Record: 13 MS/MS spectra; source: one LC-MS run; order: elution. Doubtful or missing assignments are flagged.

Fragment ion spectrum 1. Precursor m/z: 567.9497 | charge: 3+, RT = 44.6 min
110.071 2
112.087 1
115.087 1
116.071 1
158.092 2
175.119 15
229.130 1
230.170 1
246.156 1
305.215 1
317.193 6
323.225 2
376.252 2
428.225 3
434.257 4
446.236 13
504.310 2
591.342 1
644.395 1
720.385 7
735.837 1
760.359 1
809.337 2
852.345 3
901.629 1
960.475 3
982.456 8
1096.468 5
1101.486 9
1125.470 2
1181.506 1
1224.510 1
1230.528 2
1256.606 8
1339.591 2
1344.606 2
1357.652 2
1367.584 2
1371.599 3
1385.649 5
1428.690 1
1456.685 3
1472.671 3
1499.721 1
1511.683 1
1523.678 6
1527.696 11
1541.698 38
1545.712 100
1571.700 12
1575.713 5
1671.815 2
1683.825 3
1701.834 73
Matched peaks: 175.119: y1 +R, 246.156: y2 +A, 317.193: y3 +A, 446.236: y4 +E, 760.359: y8, 960.475: y10 +LS, 376.252: b1 +(+304.21)-A, 504.310: b2 +Q, 591.342: b3 +S, 1256.606: b10, 1385.649: b11 +E, 1456.685: b12 +A, 158.092: y1-NH3, 229.130: y2-NH3, 428.225: y4-H2O, 1181.506: y12-NH3, 1357.652: a11, 1428.690: a12, 1701.834: parent, 112.087: immonium R-NH3, 305.215: tag ion
Proposed peptides:
1. (+304.21)-AQSELSGAADEAAR and a sodium ion in place of a proton (+21.982 Da), position not fixed by the fragments, 90%

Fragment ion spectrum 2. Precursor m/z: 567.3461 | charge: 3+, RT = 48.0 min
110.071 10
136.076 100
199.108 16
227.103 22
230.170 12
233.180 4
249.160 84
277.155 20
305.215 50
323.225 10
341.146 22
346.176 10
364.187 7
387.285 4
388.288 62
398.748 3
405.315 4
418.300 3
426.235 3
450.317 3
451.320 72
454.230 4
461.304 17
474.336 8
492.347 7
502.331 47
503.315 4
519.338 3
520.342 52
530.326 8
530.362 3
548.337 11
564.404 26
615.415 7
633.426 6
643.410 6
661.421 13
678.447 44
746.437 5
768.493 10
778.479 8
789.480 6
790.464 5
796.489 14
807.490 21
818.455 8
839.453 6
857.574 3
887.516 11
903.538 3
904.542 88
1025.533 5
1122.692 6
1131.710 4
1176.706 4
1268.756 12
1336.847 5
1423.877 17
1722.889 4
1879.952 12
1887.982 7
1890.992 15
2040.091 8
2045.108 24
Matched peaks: 451.320: y1 +K(+304.21), 564.404: y2 +L, 678.447: y3 +N, 807.490: y4 +E, 904.542: y5 +P, 1336.847: y6 +K(+304.21), 1423.877: y7 +S, 277.155: b2 +YI, 364.187: b3 +S, 796.489: b4 +K(+304.21), 398.748: b4++, 661.421: y3-NH3, 789.480: y4-H2O, 790.464: y4-NH3, 887.516: y5-NH3, 346.176: b3-H2O, 778.479: b4-H2O, 249.160: a2, 768.493: a4, 199.108: int PE-CO, 227.103: int PE, 341.146: int PEN, 454.230: int PENL, 492.347: int SK(+304.21)-CO, 502.331: int SK(+304.21)-H2O, 520.342: int SK(+304.21), 530.362: int K(+304.21)P, 615.415: int ISK(+304.21)-H2O, 633.426: int ISK(+304.21), 746.437: int SK(+304.21)PE, 136.076: immonium Y, 305.215: tag ion
Proposed peptides:
1. YISK(+304.21)PENLK(+304.21), 99%

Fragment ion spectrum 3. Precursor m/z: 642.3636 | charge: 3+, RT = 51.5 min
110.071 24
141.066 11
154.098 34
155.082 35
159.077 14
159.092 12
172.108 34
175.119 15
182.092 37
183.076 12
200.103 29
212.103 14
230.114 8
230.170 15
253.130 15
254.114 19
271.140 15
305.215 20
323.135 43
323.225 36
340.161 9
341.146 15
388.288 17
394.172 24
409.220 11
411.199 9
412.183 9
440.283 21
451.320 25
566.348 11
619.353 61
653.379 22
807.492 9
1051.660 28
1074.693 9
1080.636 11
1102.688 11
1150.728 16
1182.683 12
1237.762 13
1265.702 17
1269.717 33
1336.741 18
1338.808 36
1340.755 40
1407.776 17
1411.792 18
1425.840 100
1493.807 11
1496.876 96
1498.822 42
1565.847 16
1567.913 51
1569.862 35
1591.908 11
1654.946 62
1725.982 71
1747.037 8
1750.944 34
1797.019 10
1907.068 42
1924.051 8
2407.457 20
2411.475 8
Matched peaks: 175.119: y1 +R, 409.220: y3 +FS, 619.353: y5 +PI, 1051.660: y6 +K(+304.21), 1150.728: y7 +V, 1237.762: y8 +S, 1338.808: y9 +T, 1425.840: y10 +S, 1496.876: y11 +A, 1567.913: y12 +A, 1654.946: y13 +S, 1725.982: y14 +A, 1797.019: y15 +A, 200.103: b2 +QA, 271.140: b3 +A, 182.092: b2-H2O, 183.076: b2-NH3, 253.130: b3-H2O, 254.114: b3-NH3, 340.161: b4-H2O, 341.146: b4-NH3, 411.199: b5-H2O, 412.183: b5-NH3, 172.108: a2, 141.066: int AS-H2O, 159.077: int AS, 212.103: int AAS-H2O, 230.114: int AAS, 305.215: tag ion
Proposed peptides:
1. QAASAASTSVK(+304.21)PIFSR, 99%

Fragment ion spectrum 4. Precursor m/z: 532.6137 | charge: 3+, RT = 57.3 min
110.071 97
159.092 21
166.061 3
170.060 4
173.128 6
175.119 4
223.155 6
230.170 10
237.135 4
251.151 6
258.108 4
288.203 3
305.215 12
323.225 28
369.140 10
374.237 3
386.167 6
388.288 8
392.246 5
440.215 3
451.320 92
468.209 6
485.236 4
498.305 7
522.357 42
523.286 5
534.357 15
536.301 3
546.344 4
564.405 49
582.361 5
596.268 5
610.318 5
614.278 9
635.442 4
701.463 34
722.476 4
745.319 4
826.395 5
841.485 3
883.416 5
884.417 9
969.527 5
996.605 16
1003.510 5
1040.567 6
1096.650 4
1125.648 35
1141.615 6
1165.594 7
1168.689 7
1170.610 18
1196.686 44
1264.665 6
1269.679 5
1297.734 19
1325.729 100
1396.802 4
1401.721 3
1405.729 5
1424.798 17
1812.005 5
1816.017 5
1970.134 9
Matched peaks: 451.320: y1 +K(+304.21), 522.357: y2 +A, 635.442: y3 +L, 722.476: y4 +S, 258.108: b2 +QE, 386.167: b3 +Q, 485.236: b4 +V, 614.278: b5 +E, 745.319: b6 +M, 369.140: b3-NH3, 468.209: b4-NH3, 596.268: b5-H2O, 305.215: tag ion
Proposed peptides:
1. QEQVEMESLAK(+304.21), 99%

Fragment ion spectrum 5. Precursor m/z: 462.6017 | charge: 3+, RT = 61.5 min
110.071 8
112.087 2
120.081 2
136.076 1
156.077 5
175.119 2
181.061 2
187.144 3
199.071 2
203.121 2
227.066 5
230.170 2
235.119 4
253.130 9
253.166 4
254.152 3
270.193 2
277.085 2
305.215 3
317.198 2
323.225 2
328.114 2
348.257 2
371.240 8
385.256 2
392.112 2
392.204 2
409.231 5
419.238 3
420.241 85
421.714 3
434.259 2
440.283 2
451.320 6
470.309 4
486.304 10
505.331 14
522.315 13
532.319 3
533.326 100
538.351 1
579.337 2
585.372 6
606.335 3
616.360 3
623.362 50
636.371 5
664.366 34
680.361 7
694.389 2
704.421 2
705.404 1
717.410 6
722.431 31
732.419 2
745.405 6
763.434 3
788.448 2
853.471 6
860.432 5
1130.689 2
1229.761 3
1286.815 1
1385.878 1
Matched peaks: 156.077: y1 +H, 253.130: y2 +P, 409.231: y3 +R, 522.315: y4 +I, 623.362: y5 +T, 722.431: y6 +V, 853.471: y7 +M, 420.241: b1 +(+304.21)-D, 533.326: b2 +I, 664.366: b3 +M, 763.434: b4 +V, 235.119: y2-H2O, 392.204: y3-NH3, 606.335: y5-NH3, 704.421: y6-H2O, 705.404: y6-NH3, 505.331: a2, 636.371: a3, 270.193: int IR, 371.240: int TIR, 470.309: int VTIR, 110.071: immonium H, 112.087: immonium R-NH3, 305.215: tag ion
Proposed peptides:
1. (+304.21)-DIMVTIRPH, 99%

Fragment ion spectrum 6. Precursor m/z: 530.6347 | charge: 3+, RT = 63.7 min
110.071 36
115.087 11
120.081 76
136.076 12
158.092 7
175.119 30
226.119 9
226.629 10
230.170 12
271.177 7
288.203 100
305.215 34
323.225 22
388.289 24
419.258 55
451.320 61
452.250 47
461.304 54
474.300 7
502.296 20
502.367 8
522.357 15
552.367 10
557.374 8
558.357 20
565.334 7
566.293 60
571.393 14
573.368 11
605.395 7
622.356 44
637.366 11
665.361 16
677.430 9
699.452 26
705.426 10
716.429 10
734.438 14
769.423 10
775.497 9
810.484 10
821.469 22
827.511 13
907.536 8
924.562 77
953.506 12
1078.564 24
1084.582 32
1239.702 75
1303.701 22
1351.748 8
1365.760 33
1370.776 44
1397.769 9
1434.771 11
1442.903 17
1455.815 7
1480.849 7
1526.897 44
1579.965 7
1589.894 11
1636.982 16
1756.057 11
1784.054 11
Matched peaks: 451.320: y1 +K(+304.21), 522.357: y2 +A, 605.395: y3 +T(-18.01), 734.438: y4 +E, 821.469: y5 +S, 452.250: b1 +(+304.21)-M(+15.99), 565.334: b2 +I, 622.356: b3 +G, 769.423: b4 +F, 716.429: y4-H2O, 558.357: b3-CH4SO, 705.426: b4-CH4SO, 1589.894: parent, 120.081: immonium F, 305.215: tag ion
Proposed peptides:
1. (+304.21)-M(+15.99)IGFSET(-18.01)AK(+304.21), 75%
2. (+304.21)-M(+15.99)IGFSE(-18.01)TAK(+304.21), 10%
The peaks do not settle the modification site.

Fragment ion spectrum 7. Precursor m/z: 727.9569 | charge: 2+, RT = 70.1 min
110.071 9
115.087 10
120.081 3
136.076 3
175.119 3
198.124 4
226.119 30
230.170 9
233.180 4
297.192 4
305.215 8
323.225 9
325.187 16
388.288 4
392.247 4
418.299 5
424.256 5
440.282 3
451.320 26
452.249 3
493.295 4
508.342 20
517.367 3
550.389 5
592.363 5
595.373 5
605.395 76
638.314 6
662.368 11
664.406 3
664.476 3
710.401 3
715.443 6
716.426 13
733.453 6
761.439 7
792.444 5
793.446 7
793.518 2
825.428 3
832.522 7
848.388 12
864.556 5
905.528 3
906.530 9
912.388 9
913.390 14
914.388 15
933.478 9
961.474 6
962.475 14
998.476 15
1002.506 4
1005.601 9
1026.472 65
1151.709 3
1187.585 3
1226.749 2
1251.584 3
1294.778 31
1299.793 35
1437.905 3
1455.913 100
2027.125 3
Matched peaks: 451.320: y1 +K(+304.21), 550.389: y2 +V, 392.247: b1 +(+304.21)-S, 493.295: b2 +T, 592.363: b3 +V, 792.444: b5 +AQ(+0.98), 905.528: b6 +L, 305.215: tag ion
Proposed peptides:
1. (+304.21)-STVAQ(+0.98)LVK(+304.21), 80%

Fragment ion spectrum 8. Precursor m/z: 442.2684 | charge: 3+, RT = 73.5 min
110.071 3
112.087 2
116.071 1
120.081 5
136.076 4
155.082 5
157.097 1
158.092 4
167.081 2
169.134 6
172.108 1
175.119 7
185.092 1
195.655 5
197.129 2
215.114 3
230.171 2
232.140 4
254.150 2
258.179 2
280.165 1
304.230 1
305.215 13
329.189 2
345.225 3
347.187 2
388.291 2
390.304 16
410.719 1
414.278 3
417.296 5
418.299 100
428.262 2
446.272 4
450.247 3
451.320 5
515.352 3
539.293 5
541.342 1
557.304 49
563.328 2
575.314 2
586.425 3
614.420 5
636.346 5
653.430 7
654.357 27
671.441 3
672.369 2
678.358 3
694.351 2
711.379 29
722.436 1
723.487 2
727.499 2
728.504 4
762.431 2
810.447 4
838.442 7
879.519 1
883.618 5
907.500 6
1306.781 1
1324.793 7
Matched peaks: 175.119: y1 +R, 232.140: y2 +G, 345.225: y3 +L, 446.272: y4 +T, 557.304: y5 +E(-18.01), 654.357: y6 +P, 711.379: y7 +G, 810.447: y8 +V, 907.500: y9 +P, 418.299: b1 +(+304.21)-I, 515.352: b2 +P, 614.420: b3 +V, 671.441: b4 +G, 879.519: b6 +PE(-18.01), 158.092: y1-NH3, 215.114: y2-NH3, 428.262: y4-H2O, 539.293: y5-H2O, 636.346: y6-H2O, 694.351: y7-NH3, 347.187: y7-H2O++, 653.430: b4-H2O, 390.304: a1, 586.425: a3, 1324.793: parent, 155.082: int GP, 157.097: int VG, 169.134: int PV-CO, 197.129: int PV, 254.150: int PVG, 112.087: immonium R-NH3, 305.215: tag ion
Proposed peptides:
1. (+304.21)-IPVGPE(-18.01)TLGR, 80%
2. (+304.21)-IPVGPET(-18.01)LGR, 5%
The peaks do not settle the modification site.

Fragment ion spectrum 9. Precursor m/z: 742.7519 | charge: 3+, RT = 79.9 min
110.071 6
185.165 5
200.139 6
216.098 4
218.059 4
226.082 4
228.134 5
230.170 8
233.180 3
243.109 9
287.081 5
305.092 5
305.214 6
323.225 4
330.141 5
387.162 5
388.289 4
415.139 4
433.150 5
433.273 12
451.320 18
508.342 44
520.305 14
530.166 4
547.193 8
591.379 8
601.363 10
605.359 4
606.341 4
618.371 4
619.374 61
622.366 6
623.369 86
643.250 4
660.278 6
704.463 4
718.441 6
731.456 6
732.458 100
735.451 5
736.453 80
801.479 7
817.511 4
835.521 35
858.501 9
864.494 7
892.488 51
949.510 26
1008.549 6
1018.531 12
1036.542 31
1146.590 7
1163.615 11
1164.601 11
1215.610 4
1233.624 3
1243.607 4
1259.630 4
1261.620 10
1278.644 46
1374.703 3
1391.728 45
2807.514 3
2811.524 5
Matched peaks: 451.320: y1 +K(+304.21), 508.342: y2 +G, 623.369: y3 +N(+0.98), 736.453: y4 +L, 835.521: y5 +V, 433.273: b1 +(+304.21)-Q, 520.305: b2 +S, 619.374: b3 +V, 732.458: b4 +L, 892.488: b5 +C(+57.02), 949.510: b6 +G, 1036.542: b7 +S, 1164.601: b8 +Q, 1278.644: b9 +N, 1391.728: b10 +I, 605.359: y3-H2O, 606.341: y3-NH3, 718.441: y4-H2O, 601.363: b3-H2O, 1018.531: b7-H2O, 1146.590: b8-H2O, 1261.620: b9-NH3, 1374.703: b10-NH3, 591.379: a3, 704.463: a4, 864.494: a5, 1008.549: a7, 200.139: int NI-CO, 216.098: int SQ, 218.059: int C(+57.02)G, 228.134: int NI, 243.109: int QN, 287.081: int C(+57.02)GS-H2O, 305.092: int C(+57.02)GS, 330.141: int SQN, 387.162: int GSQN, 433.150: int C(+57.02)GSQ, 305.214: tag ion
Proposed peptides:
1. (+304.21)-QSVLC(+57.02)GSQNIVLN(+0.98)GK(+304.21), 99%

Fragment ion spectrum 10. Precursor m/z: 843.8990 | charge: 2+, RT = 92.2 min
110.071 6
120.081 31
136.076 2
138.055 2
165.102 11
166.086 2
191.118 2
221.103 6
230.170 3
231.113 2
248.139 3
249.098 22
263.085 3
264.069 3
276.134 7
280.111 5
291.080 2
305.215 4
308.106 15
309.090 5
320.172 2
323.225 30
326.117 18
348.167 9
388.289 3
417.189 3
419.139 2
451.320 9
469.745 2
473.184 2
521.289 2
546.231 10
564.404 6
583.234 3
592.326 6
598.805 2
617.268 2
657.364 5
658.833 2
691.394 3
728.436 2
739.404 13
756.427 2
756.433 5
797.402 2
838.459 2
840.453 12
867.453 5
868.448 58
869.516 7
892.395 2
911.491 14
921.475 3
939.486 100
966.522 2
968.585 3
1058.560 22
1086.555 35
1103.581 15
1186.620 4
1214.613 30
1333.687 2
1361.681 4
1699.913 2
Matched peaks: nothing assigned
Proposed peptides: no reliable match

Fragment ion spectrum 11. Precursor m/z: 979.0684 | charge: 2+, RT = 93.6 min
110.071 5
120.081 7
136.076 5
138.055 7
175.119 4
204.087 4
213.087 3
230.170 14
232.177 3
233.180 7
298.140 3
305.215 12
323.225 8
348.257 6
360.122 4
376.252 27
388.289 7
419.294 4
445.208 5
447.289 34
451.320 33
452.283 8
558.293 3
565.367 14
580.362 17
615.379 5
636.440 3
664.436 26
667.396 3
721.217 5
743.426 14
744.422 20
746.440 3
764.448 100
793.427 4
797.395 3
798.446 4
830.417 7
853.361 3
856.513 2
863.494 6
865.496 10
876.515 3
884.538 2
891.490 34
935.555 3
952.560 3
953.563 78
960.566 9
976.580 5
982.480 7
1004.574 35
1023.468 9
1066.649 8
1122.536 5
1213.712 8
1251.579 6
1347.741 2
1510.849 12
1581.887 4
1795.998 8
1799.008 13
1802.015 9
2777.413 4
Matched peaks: 451.320: y1 +K(+304.21), 580.362: y2 +E, 743.426: y3 +Y, 856.513: y4 +L, 953.563: y5 +P, 1066.649: y6 +I, 1213.712: y7 +F, 1510.849: y10 +PAE, 1581.887: y11 +A, 376.252: b1 +(+304.21)-A, 447.289: b2 +A, 615.379: b4 +PA, 744.422: b5 +E, 891.490: b6 +F, 1004.574: b7 +I, 935.555: y5-H2O, 348.257: a1, 419.294: a2, 863.494: a6, 976.580: a7, 298.140: int PAE, 445.208: int PAEF, 558.293: int PAEFI, 120.081: immonium F, 136.076: immonium Y, 305.215: tag ion
Proposed peptides:
1. (+304.21)-AAPAEFIPLYEK(+304.21), 99%

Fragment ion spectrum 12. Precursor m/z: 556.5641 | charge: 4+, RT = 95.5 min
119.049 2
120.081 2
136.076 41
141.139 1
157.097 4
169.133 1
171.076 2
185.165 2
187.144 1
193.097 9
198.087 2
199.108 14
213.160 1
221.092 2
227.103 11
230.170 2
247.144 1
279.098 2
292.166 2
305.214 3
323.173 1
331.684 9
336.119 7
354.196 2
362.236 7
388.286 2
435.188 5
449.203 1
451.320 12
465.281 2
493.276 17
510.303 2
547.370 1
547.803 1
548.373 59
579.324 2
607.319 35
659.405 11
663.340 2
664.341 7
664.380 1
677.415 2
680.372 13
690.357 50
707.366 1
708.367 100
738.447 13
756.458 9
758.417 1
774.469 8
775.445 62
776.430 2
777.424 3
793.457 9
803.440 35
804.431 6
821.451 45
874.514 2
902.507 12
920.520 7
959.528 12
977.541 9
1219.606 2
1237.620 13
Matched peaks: 451.320: y1 +K(+304.21), 548.373: y2 +P, 677.415: y3 +E, 774.469: y4 +P, 362.236: b1 +(+304.21)-G, 493.276: b2 +M, 607.319: b3 +N, 708.367: b4 +T, 821.451: b5 +L, 920.520: b6 +V, 977.541: b7 +G, 1237.620: b9 +YD(-18.01), 659.405: y3-H2O, 756.458: y4-H2O, 690.357: b4-H2O, 803.440: b5-H2O, 804.431: b5-NH3, 902.507: b6-H2O, 959.528: b7-H2O, 1219.606: b9-H2O, 465.281: a2, 579.324: a3, 680.372: a4, 793.457: a5, 157.097: int VG, 185.165: int LV-CO, 193.097: int GY-CO, 199.108: int PE-CO, 213.160: int LV, 221.092: int GY, 227.103: int PE, 136.076: immonium Y, 305.214: tag ion
Proposed peptides:
1. (+304.21)-GMNTLVGYD(-18.01)LVPEPK(+304.21), 85%

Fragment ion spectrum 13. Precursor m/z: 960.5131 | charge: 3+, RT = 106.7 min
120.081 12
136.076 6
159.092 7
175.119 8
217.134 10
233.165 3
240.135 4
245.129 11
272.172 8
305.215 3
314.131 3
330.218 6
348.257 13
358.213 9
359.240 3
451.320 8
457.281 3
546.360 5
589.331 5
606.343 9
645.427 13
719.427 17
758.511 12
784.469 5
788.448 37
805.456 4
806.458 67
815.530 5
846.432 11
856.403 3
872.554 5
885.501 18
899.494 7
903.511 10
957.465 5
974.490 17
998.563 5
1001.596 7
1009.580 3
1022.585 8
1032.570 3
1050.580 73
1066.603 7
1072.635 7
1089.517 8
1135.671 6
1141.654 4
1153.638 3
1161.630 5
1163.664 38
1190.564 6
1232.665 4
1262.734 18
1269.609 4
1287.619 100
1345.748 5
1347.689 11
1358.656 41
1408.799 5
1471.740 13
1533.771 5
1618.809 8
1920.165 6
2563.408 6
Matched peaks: 175.119: y1 +R, 272.172: y2 +P, 784.469: y7, 899.494: y8 +D, 998.563: y9 +V, 1161.630: y10 +Y, 1347.689: y12 +GE, 1533.771: y13 +W, 546.360: b2 +(+304.21)-QL, 645.427: b3 +V, 758.511: b4 +I, 815.530: b5 +G, 872.554: b6 +G, 1001.596: b7 +E, 1072.635: b8 +A, 1232.665: b9 +C(+57.02), 1345.748: b10 +L, 136.076: immonium Y, 159.092: immonium W, 305.215: tag ion
Proposed peptides:
1. (+304.21)-QLVIGGEAC(+57.02)LWGEYVDATNLIPR via the M+1 peak, 99%

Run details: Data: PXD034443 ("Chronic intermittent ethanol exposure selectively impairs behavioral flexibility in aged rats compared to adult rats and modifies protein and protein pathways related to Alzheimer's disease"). In terms of species, the sample is from Rattus norvegicus. Sample details: material: hippocampus; time: young adult (8 weeks old at start); tmt mix: ethanol gavage and water gavage rats; fraction: 6. The proteins had been digested by trypsin. Spectra from Q Exactive HF.